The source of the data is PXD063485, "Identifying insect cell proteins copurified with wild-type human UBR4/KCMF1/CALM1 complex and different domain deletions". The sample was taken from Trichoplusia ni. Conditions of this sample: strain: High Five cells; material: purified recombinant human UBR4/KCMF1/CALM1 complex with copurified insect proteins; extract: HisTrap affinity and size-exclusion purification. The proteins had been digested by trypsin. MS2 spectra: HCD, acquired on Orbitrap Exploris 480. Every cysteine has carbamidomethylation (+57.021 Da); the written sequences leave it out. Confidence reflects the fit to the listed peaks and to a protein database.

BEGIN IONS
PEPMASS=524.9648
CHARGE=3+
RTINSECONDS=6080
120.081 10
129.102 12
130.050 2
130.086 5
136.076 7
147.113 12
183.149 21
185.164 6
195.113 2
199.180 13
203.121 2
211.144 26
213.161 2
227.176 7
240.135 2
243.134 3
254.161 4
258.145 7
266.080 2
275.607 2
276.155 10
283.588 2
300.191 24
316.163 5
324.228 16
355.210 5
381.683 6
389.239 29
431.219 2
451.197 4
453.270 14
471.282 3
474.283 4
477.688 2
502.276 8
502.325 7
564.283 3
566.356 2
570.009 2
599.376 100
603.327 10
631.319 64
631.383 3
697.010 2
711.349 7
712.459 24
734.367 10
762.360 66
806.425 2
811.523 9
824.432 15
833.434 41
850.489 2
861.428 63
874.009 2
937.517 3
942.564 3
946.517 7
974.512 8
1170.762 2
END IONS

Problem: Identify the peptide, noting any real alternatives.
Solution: {"RPTFEMVIPILEK": "99%"}

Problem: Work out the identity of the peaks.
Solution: y1 147.113 | y2 276.155 | y3 389.239 | y4 502.325 | y5 599.376 | y5²⁺ 300.191 | y6 712.459 | y7 811.523 | y8 942.564 | b2 254.161 | b3 355.210 | b4 502.276 | b5 631.319 | b5²⁺ 316.163 | b6 762.360 | b6²⁺ 381.683 | b7 861.428 | b7²⁺ 431.219 | b8 974.512 | y1-H2O 129.102 | y1-NH3 130.086 | y2-H2O 258.145 | a4 474.283 | a5 603.327 | a6 734.367 | a7 833.434 | a8 946.517 | int IP-CO 183.149 | int VI-CO 185.164 | int IL-CO 199.180 | int IP 211.144 | int VI 213.161 | int IL 227.176 | int LE 243.134 | int IPI 324.228 | int PILE 453.270 | Imm-F 120.081

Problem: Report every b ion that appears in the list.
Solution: b2, b3, b4, b5, b6, b7 and b8.

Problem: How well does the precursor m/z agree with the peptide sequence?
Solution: Computed m/z 524.9655, giving -1.2 ppm error.

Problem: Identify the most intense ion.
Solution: Assignment for m/z 599.376: y5, i.e. the last 5 residues (PILEK), charge 1+.

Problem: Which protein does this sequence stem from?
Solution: Integrin-linked protein kinase (LOC113497766, A0A7E5VY61), residues 438 to 450.